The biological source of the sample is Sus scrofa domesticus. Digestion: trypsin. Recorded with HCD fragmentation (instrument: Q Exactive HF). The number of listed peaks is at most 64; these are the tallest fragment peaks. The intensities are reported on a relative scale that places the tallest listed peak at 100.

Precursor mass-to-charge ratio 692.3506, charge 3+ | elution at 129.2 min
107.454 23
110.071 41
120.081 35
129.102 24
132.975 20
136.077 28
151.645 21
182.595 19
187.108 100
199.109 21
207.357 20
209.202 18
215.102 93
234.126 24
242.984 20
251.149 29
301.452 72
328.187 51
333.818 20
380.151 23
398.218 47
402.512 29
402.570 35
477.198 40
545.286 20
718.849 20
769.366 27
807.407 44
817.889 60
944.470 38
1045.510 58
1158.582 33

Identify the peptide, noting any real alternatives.
DVILPTYDITHSTLEAMR
Conf.: high

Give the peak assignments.
187.108 -> a2, 215.102 -> b2, 817.889 -> y14++, 1045.510 -> y9, 328.187 -> b3, 807.407 -> y7, 110.071 -> immonium H, 477.198 -> int(PTYD), 944.470 -> y8, 1158.582 -> y10, 136.077 -> immonium Y, 769.366 -> y13++, 199.109 -> int(PT), 718.849 -> y12++

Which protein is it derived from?
Glycosyl transferase CAP10 domain-containing protein (A0A8D1EC06), residues 271 to 288; the same sequence is also encoded elsewhere (other genes: 15).